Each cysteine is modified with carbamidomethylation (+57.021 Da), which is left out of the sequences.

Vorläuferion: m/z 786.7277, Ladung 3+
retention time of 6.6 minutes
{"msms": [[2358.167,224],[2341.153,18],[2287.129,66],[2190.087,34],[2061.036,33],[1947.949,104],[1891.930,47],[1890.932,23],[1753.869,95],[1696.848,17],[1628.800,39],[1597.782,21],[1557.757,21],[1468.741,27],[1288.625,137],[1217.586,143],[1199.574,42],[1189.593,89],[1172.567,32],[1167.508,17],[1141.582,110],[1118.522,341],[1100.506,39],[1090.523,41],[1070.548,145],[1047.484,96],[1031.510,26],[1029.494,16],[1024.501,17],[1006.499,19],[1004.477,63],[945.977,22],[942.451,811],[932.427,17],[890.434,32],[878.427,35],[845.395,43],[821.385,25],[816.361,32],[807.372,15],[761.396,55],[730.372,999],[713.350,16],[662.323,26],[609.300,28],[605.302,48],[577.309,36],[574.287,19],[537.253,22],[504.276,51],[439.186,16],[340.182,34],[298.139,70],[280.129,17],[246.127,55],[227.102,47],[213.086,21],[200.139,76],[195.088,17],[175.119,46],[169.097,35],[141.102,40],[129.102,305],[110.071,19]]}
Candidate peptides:
  APELGHGVEGGNVAKPDPEVTER [0.99]
PTMs: none
Theoretical neutral mass: 2357.1612 Da
Cleavages seen: 18 of 22
Labelled peaks:
mz,ion
730.372,y(6)
942.451,y(8)
1118.522,b(12)
2358.167,p
1070.548,y(9)
1217.586,b(13)
1288.625,b(14)
1141.582,y(10)
1947.949,y(19)
1753.869,y(17)
1189.593,a(13)
200.139,int. AK
298.139,b(3)
2287.129,y(22)
1004.477,b(11)
761.396,b(8)
504.276,y(4)
605.302,b(6)
227.102,int. PE
1891.930,y(18) isotope
175.119,y(1)
845.395,y(7)
1199.574,b(13)-H2O
1090.523,a(12)
141.102,a(2)
1628.800,b(17)
1100.506,b(12)-H2O
577.309,a(6)
169.097,b(2)
2190.087,y(21)
2061.036,y(20)
890.434,b(9)
609.300,b(13)^2
1468.741,y(14)
662.323,b(7)
1890.932,y(18)
1597.782,y(15)
213.086,int. PD
110.071,immonium H
1696.848,y(16)
195.088,int. GH
280.129,b(3)-H2O
713.350,y(6)-NH3

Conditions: Digestion protease: trypsin. Which instrument? Orbitrap Fusion Lumos.